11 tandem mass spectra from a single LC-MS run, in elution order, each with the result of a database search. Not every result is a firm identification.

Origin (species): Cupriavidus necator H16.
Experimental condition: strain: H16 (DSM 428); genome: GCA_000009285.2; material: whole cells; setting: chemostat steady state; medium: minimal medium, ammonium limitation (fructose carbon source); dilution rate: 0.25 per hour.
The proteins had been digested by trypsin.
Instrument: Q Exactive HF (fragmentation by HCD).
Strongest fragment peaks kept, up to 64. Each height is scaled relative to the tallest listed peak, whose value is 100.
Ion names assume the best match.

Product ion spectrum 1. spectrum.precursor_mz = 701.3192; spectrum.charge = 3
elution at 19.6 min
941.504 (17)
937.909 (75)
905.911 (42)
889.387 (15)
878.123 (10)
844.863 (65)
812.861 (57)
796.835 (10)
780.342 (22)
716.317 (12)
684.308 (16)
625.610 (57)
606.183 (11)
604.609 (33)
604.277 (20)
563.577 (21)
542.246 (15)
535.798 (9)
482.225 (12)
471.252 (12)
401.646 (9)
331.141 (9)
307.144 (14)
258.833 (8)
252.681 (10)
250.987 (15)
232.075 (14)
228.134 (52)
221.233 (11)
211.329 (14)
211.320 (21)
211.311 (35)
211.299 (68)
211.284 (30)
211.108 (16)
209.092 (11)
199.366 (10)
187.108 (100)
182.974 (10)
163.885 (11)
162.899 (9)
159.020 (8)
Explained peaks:
- y2 +PA, 187.108
- y16++, 889.387
- y17++ +P, 937.909
- y17+++, 625.610
- b2 +VQ, 228.134
- y14-NH3++, 796.835
- y17-CH4SO++, 905.911
- b2-NH3, 211.108
- PPASE internal, 482.225
Possible peptides:
  VQPPASEPM[+15.9949]HGM[+15.9949]NIHQEPA | 0.60

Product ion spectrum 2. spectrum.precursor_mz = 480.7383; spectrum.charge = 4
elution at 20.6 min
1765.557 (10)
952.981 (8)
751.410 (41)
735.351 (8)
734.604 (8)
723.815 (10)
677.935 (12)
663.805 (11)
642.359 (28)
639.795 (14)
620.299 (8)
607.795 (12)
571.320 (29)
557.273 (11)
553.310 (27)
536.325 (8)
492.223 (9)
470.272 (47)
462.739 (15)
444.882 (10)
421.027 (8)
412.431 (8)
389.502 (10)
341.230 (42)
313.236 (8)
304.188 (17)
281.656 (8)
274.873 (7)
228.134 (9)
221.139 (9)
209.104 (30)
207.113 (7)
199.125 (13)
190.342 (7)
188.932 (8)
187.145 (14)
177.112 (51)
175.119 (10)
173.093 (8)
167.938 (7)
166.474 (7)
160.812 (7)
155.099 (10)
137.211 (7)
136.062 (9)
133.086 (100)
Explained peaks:
- y11++, 639.795
- b3 +RAL, 341.230
- b4 +E, 470.272
- b5 +T, 571.320
- b6 +A, 642.359
- y11-CH4SO++, 607.795
- b5-H2O, 553.310
- a3, 313.236
Possible peptides:
  RALETATIEAHTNM[+15.9949]M[+15.9949]AK | 0.90
Calculated monoisotopic mass: 1918.9241 Da; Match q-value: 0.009; Stretches of unproven order: R1-L3, T7-K17

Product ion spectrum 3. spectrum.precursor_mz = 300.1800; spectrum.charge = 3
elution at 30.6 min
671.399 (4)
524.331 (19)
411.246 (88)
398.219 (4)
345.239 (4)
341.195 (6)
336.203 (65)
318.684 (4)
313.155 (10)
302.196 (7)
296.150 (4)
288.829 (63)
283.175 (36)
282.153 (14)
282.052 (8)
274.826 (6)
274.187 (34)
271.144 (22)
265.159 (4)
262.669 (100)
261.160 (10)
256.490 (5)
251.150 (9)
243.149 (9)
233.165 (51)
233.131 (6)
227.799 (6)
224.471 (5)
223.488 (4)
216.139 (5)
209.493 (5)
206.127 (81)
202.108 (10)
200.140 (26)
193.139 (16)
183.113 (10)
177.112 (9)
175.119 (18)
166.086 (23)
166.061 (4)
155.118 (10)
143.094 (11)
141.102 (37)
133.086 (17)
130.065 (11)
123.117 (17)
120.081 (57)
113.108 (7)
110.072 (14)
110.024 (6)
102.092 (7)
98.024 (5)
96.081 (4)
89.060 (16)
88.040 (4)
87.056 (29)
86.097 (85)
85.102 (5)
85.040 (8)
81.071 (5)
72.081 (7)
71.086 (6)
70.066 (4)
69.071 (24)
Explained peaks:
- y1 +R, 175.119
- y2 +V, 274.187
- y3 +H, 411.246
- y3++, 206.127
- y4 +I, 524.331
- y4++, 262.669
- y5 +F, 671.399
- y5++, 336.203
- y5+++, 224.471
- a1, 87.056
- a2, 200.140
- IF-CO internal, 233.165
- IH internal, 251.150
- IF internal, 261.160
- FIH internal, 398.219
- V immonium, 72.081
- L/I immonium, 86.097
- H immonium, 110.072
- F immonium, 120.081
Possible peptides:
  NIFIHVR | 0.99
Calculated monoisotopic mass: 897.5185 Da; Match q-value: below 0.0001; Stretches of unproven order: N1-I2

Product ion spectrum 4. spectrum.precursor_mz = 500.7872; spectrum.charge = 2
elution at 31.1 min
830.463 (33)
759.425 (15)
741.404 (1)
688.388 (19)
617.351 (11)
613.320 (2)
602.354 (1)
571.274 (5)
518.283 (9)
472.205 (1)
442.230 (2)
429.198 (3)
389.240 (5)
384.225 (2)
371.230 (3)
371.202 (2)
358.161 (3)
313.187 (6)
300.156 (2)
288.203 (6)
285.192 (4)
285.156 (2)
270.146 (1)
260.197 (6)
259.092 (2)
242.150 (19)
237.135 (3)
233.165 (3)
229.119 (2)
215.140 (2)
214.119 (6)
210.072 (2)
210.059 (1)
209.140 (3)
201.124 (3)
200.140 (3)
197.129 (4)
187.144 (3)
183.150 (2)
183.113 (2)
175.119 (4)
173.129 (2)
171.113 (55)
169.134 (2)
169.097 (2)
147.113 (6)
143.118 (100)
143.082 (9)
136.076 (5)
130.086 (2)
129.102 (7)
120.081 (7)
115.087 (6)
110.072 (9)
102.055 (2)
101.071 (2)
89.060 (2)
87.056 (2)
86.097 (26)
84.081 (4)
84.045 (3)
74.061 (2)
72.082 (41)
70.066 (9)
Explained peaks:
- y1 +K, 147.113
- y2 +L, 260.197
- y3 +E, 389.240
- y4 +E, 518.283
- y5 +V, 617.351
- y6 +A, 688.388
- y7 +A, 759.425
- y8 +A, 830.463
- b2 +AV, 171.113
- b3 +A, 242.150
- b4 +A, 313.187
- b5 +A, 384.225
- y1-H2O, 129.102
- y1-NH3, 130.086
- y3-H2O, 371.230
- a2, 143.118
- a4, 285.192
- AA-CO internal, 115.087
- AA internal, 143.082
- VE-CO internal, 201.124
- AAA internal, 214.119
- VE internal, 229.119
- EE internal, 259.092
- AVE internal, 300.156
- VEE internal, 358.161
- AVEE internal, 429.198
- V immonium, 72.082
- E-H2O immonium, 84.045
- K-NH3 immonium, 84.081
- L/I immonium, 86.097
- E immonium, 102.055
Possible peptides:
  AVAAAVEELK | 0.99
Calculated monoisotopic mass: 999.5601 Da; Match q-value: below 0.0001; Stretches of unproven order: A1-V2

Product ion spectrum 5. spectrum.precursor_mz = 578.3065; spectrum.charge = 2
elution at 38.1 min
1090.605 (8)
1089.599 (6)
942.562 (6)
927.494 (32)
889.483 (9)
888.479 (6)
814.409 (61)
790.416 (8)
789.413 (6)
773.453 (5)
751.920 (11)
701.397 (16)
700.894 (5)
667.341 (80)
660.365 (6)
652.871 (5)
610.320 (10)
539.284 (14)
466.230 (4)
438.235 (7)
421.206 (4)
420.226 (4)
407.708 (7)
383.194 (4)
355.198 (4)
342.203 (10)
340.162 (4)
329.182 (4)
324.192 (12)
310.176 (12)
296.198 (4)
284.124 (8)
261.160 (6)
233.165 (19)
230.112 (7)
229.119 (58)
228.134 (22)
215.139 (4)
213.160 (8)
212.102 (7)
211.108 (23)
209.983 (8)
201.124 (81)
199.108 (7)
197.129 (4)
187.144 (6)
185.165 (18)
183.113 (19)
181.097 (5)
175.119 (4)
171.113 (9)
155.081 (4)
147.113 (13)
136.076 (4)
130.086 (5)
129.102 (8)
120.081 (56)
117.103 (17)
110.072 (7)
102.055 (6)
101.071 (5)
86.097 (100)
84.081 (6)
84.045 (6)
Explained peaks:
- y1 +K, 147.113
- y2 +Y, 310.176
- y3 +Q, 438.235
- y4 +T, 539.284
- y5 +A, 610.320
- y6 +G, 667.341
- y7 +F, 814.409
- y7++, 407.708
- y8 +L, 927.494
- b2 +EV, 229.119
- b3 +L, 342.203
- y1-H2O, 129.102
- y1-NH3, 130.086
- y3-H2O, 420.226
- y3-NH3, 421.206
- b2-H2O, 211.108
- b3-H2O, 324.192
- a1, 102.055
- a2, 201.124
- VL-CO internal, 185.165
- TQ-H2O internal, 212.102
- VL internal, 213.160
- TQ internal, 230.112
- LF-CO internal, 233.165
- LF internal, 261.160
- E-H2O immonium, 84.045
- K-NH3 immonium, 84.081
- L/I immonium, 86.097
- Q immonium, 101.071
- F immonium, 120.081
- Y immonium, 136.076
Possible peptides:
  EVLFGATQYK | 0.99
Calculated monoisotopic mass: 1154.5972 Da; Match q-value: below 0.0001; Stretches of unproven order: E1-V2

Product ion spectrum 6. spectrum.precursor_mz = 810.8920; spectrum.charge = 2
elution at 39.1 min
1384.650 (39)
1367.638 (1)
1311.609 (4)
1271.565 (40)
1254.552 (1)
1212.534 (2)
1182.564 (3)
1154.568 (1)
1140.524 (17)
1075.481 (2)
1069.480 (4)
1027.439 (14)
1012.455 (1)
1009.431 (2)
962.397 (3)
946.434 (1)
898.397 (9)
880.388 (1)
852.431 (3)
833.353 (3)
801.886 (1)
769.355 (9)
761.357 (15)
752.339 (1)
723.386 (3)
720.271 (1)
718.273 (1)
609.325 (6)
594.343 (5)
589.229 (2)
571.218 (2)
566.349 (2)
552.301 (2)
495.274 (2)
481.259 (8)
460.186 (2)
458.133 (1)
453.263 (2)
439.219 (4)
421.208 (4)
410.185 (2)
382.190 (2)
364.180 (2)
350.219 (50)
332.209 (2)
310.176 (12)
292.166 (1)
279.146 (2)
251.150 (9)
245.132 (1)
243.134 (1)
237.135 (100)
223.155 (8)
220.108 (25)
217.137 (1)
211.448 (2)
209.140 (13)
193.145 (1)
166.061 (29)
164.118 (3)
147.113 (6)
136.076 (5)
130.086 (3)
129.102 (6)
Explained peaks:
- y1 +K, 147.113
- y2 +Y, 310.176
- y3 +E, 439.219
- y4 +L, 552.301
- y5 +G, 609.325
- y6 +C[+57.0215], 769.355
- y7 +E, 898.397
- y8 +E, 1027.439
- y9 +L, 1140.524
- y10 +M, 1271.565
- y11 +I, 1384.650
- y12++ +H, 761.357
- b2 +VH, 237.135
- b3 +I, 350.219
- b4 +M, 481.259
- b5 +L, 594.343
- b6 +E, 723.386
- b7 +E, 852.431
- b8 +C[+57.0215], 1012.455
- b9 +G, 1069.480
- b10 +L, 1182.564
- b11 +E, 1311.609
- y1-H2O, 129.102
- y1-NH3, 130.086
- y2-H2O, 292.166
- y3-H2O, 421.208
- y7-H2O, 880.388
- y8-H2O, 1009.431
- b3-H2O, 332.209
- a2, 209.140
- a4, 453.263
- a5, 566.349
- a10, 1154.568
- precursor-H2O++, 801.886
- IM-CO internal, 217.137
- HI-CO internal, 223.155
- LE internal, 243.134
- IM internal, 245.132
- HI internal, 251.150
- HIM internal, 382.190
- EC[+57.0215]GL internal, 460.186
- HIML internal, 495.274
- Y immonium, 136.076
Possible peptides:
  VHIMLEEC[+57.0215]GLEYK | 0.99
Calculated monoisotopic mass: 1619.7688 Da; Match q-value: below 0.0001; Stretches of unproven order: none

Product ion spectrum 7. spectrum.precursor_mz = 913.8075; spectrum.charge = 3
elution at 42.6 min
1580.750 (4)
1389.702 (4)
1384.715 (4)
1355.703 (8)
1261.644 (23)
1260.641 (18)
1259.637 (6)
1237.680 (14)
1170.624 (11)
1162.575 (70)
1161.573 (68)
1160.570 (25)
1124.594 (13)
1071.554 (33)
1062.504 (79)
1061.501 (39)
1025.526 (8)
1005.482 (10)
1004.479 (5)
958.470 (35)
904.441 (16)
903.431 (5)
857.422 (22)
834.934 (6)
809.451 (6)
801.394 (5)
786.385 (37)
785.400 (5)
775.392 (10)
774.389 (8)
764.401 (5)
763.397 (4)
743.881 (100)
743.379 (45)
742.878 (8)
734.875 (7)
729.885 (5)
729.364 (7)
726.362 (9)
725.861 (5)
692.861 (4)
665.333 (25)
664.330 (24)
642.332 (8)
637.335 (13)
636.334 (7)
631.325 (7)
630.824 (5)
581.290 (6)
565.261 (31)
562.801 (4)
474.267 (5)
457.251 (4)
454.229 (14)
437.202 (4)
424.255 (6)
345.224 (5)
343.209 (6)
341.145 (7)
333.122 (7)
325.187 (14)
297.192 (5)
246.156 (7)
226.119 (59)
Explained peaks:
- y2 +AR, 246.156
- y3 +P, 343.209
- y4 +N, 457.251
- y6 +GQ, 642.332
- y7 +S, 729.364
- y8 +G, 786.385
- y9 +A, 857.422
- y10 +T, 958.470
- y11 +L, 1071.554
- y12 +V, 1170.624
- y14 +GQ, 1355.703
- b8, 809.451
- b10 +SE, 1025.526
- b11 +V, 1124.594
- b11++, 562.801
- b12 +I, 1237.680
- b13 +M[+15.9949], 1384.715
- b13++, 692.861
- b15++ +GQ, 785.400
- b16++ +V, 834.934
- M[+15.9949]GQ internal, 333.122
- PEQV internal, 454.229
Possible peptides:
  AGVKPEQVSEVIM[+15.9949]GQVLTAGSGQNPAR | 0.99
Calculated monoisotopic mass: 2738.4021 Da; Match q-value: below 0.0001; Stretches of unproven order: A1-V8, S9-E10, G14-Q15, G22-Q23, A26-R27

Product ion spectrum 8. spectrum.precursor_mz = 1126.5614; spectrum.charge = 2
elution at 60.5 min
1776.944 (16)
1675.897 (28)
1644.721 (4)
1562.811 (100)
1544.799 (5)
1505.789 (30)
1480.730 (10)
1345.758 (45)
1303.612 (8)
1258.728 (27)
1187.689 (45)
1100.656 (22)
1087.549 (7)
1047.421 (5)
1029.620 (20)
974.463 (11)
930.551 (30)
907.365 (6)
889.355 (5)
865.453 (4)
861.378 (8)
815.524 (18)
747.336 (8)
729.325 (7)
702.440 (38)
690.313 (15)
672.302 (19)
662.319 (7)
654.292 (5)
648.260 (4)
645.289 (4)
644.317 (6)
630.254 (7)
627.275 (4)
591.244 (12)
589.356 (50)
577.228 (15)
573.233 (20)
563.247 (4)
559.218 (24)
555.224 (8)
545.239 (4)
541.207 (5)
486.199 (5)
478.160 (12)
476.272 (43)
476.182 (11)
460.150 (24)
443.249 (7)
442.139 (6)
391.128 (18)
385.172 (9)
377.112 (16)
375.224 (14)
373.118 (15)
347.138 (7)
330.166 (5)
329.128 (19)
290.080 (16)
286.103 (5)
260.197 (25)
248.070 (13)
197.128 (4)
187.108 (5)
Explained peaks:
- y2 +IK, 260.197
- y3 +D, 375.224
- y4 +T, 476.272
- y5 +I, 589.356
- y6 +I, 702.440
- y7 +I, 815.524
- y8 +D, 930.551
- y9 +V, 1029.620
- y10 +A, 1100.656
- y11 +S, 1187.689
- y12 +A, 1258.728
- y13 +S, 1345.758
- y14 +C[+57.0215], 1505.789
- y15 +G, 1562.811
- y16 +L, 1675.897
- y17 +T, 1776.944
- b2 +VS, 187.108
- b3 +C[+57.0215], 347.138
- b4 +E, 476.182
- b5 +T, 577.228
- b6 +L, 690.313
- b7 +G, 747.336
- b8 +C[+57.0215], 907.365
- y15-H2O, 1544.799
- b3-H2O, 329.128
- b5-H2O, 559.218
- b6-H2O, 672.302
- b7-H2O, 729.325
- b8-H2O, 889.355
- b10-H2O, 1047.421
- a6, 662.319
- SC[+57.0215] internal, 248.070
- C[+57.0215]E internal, 290.080
- ITD internal, 330.166
- C[+57.0215]ET-H2O internal, 373.118
- SC[+57.0215]E internal, 377.112
- C[+57.0215]ET internal, 391.128
- IITD internal, 443.249
- SC[+57.0215]ET internal, 478.160
Possible peptides:
  VSC[+57.0215]ETLGC[+57.0215]SASAVDIIITDIK | 0.99
Calculated monoisotopic mass: 2251.1076 Da; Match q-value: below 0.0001; Stretches of unproven order: V1-S2, I20-K21

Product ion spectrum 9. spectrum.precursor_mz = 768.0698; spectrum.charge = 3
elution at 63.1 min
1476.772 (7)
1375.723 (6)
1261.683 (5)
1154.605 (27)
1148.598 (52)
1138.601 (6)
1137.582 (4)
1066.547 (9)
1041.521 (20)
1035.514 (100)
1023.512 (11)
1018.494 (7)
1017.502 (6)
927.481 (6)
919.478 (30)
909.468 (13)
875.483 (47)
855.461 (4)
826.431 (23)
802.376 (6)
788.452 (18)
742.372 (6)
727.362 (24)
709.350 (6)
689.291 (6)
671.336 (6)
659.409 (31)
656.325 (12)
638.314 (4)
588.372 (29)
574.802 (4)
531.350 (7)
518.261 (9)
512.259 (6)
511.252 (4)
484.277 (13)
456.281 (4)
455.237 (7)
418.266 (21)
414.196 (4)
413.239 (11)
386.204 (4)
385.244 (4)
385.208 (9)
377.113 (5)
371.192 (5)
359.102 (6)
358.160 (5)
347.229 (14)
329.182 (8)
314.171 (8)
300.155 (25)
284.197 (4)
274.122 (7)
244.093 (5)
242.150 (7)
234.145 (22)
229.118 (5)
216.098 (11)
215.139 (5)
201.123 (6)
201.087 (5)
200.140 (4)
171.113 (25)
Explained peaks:
- y2 +SK, 234.145
- y3 +L, 347.229
- y4 +A, 418.266
- y5 +L, 531.350
- y6 +G, 588.372
- y7 +A, 659.409
- y8 +E, 788.452
- y9 +S, 875.483
- y10 +C[+57.0215], 1035.514
- y10++, 518.261
- y11 +I, 1148.598
- y11++, 574.802
- y12 +I, 1261.683
- y13 +N, 1375.723
- y14 +T, 1476.772
- y21++, 1066.547
- b2 +VA, 171.113
- b3 +E, 300.155
- b4 +L, 413.239
- b5 +A, 484.277
- b7 +GD, 656.325
- b8 +A, 727.362
- b9 +V, 826.431
- b10 +T, 927.481
- b11 +N, 1041.521
- b12 +I, 1154.605
- y4-NH3++, 201.123
- y10-H2O, 1017.502
- y10-NH3, 1018.494
- b7-H2O, 638.314
- b8-H2O, 709.350
- b10-H2O, 909.468
- b11-H2O, 1023.512
- b12-NH3, 1137.582
- a4, 385.244
- a5, 456.281
- AE internal, 201.087
- TN internal, 216.098
- LAG internal, 242.150
- AGD internal, 244.093
- IC[+57.0215] internal, 274.122
- AEL internal, 314.171
- TNI internal, 329.182
- C[+57.0215]SE-H2O internal, 359.102
- ELAG internal, 371.192
- C[+57.0215]SE internal, 377.113
- AELA internal, 385.208
- AVTN internal, 386.204
Possible peptides:
  VAELAGDAVTNIIC[+57.0215]SEAGLALSK | 0.99
Calculated monoisotopic mass: 2301.1886 Da; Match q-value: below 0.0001; Stretches of unproven order: V1-A2, G6-D7, S22-K23

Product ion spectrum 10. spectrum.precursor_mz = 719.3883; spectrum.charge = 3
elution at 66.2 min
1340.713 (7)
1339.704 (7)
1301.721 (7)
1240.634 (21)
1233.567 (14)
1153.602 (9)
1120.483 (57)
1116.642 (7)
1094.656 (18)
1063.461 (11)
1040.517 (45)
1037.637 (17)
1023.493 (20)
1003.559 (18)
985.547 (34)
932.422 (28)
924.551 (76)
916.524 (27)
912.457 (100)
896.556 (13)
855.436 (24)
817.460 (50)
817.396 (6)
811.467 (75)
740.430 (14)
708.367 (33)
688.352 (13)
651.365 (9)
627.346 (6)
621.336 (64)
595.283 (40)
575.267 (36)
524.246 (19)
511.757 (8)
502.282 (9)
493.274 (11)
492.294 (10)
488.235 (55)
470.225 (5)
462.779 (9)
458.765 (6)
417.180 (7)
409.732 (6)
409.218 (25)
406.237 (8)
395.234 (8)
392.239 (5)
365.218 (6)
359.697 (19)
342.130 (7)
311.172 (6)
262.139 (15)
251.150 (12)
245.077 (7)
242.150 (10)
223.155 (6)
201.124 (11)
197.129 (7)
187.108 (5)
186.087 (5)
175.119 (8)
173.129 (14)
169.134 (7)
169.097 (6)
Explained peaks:
- y1 +R, 175.119
- y3 +FS, 409.218
- y4 +D, 524.246
- y5 +A, 595.283
- y6 +L, 708.367
- y7 +F, 855.436
- y8 +G, 912.457
- y9 +Q, 1040.517
- y10 +L, 1153.602
- y11 +S, 1240.634
- y12 +V, 1339.704
- b2 +HL, 251.150
- b4 +LQ, 492.294
- b5 +E, 621.336
- b5++, 311.172
- b6++ +P, 359.697
- b7 +V, 817.460
- b8 +V, 916.524
- b8++, 458.765
- b9 +S, 1003.559
- b9++, 502.282
- b10 +L, 1116.642
- b12 +QG, 1301.721
- b12++, 651.365
- y9-NH3, 1023.493
- y9-H2O++, 511.757
- b9-H2O, 985.547
- b9-H2O++, 493.274
- a2, 223.155
- VS-H2O internal, 169.097
- PV-CO internal, 169.134
- SL-CO internal, 173.129
- QG internal, 186.087
- VS internal, 187.108
- PV internal, 197.129
- SL internal, 201.124
- LQ internal, 242.150
- y12 isotope, 1340.713
Possible peptides:
  HLLQEPVVSLQGFLADFSR | 0.99
Calculated monoisotopic mass: 2155.1426 Da; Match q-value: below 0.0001; Stretches of unproven order: H1-L2, L3-Q4, F17-S18
Probably co-isolated: ELRDIIAILGMDELSPEDK (3+), giving y2 262.139, y4 488.235, y5 575.267, b5 627.346, y6 688.352, b6 740.430, b7 811.467, y7 817.396, b8 924.551, y8 932.422, b9 1037.637, y9 1063.461, b10 1094.656, y10 1120.483, y11 1233.567

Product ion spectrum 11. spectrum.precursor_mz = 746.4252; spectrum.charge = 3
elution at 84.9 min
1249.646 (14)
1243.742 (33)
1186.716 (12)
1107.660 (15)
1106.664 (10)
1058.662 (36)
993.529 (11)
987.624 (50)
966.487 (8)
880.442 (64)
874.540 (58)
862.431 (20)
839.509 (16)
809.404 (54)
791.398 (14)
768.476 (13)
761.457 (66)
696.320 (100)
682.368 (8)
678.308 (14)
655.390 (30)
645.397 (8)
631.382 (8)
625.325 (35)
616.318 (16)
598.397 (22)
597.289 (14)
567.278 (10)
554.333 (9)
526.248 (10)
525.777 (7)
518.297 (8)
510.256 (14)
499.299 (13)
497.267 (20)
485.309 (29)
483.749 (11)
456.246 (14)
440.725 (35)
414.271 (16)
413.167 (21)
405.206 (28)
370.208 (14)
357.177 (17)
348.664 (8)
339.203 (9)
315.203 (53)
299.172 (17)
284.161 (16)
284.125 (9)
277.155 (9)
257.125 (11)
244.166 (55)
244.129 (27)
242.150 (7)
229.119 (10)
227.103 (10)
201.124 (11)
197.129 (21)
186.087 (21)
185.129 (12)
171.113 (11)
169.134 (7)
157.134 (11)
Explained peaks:
- y5, 499.299
- y7 +GV, 655.390
- y8 +L, 768.476
- y9 +A, 839.509
- b2 +DI, 229.119
- b3 +Q, 357.177
- b4 +V, 456.246
- b6-NH3, 625.325
- a2, 201.124
Possible peptides:
  DIQVVSTGSLGLDIALGVGGLPR | 0.90
Calculated monoisotopic mass: 2236.2427 Da; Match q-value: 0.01; Stretches of unproven order: D1-I2, V5-I14, G17-V18, G19-R23